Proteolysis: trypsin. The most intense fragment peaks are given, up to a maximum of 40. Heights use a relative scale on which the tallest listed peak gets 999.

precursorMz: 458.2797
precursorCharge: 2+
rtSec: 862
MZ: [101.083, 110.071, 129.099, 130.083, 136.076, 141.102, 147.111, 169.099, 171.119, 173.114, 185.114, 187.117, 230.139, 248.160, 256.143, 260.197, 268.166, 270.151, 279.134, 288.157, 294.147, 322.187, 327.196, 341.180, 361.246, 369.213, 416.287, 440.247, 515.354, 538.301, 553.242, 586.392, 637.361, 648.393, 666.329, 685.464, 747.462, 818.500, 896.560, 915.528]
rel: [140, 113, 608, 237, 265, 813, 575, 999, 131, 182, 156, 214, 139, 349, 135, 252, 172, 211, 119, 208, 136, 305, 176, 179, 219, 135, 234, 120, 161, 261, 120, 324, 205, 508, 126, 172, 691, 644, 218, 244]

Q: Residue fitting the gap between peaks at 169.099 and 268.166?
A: The separation is 99.067, consistent with valine (V) at residue mass 99.068.

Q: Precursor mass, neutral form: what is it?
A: First m/z − 1.00728, then × 2: 914.545 Da.

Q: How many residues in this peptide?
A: Its length is 9 residues.

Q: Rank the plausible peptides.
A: PAVTSTVLK (prob. 0.99)

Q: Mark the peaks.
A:
- 169.099: b2
- 141.102: a2
- 747.462: y7
- 818.500: y8
- 147.111: y1
- 648.393: y6
- 260.197: y2
- 288.157: int VTS
- 268.166: b3
- 369.213: b4

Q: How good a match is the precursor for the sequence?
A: Theory gives m/z 458.2791; the error is then +1.3 ppm.

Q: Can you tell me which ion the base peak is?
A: m/z 169.099 is identified as b2, representing the first 2 residues (PA), charge 1+.